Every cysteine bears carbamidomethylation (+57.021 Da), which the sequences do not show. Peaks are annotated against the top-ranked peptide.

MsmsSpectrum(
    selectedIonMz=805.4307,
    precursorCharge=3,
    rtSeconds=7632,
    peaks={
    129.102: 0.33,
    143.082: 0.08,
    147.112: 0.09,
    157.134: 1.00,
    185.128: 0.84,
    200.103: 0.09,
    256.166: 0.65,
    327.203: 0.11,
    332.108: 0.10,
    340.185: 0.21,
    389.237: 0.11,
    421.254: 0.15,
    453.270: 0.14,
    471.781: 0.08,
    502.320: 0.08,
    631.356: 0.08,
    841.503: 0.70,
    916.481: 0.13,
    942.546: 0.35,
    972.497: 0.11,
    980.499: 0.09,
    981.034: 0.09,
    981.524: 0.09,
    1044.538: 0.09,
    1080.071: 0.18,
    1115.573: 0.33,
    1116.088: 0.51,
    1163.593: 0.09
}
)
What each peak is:
  147.112 y1 +K
  389.237 y3 +IE
  502.320 y4 +I
  631.356 y5 +E
  841.503 y7 +PI
  421.254 y7^2
  942.546 y8 +T
  471.781 y8^2
  916.481 y16^2
  980.499 y17^2 +Q
  1044.538 y18^2 +Q
  1080.071 y19^2 +A
  185.128 b2 +AL
  256.166 b3 +A
  327.203 b4 +A
  1115.573 b11
  129.102 y1-H2O
  1163.593 y21-NH3^2
  157.134 a2
  143.082 AA internal
  200.103 AQ internal
  340.185 PIE internal
  453.270 PIEI internal
Suggested sequence: ALAAQQAGEFKDEITPIEIIEK 99%
Share of listed intensity explained: 87% | Observed mass: 2413.270 Da

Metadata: Proteins were proteolysed with trypsin. Spectra were recorded on Q Exactive HF using HCD fragmentation.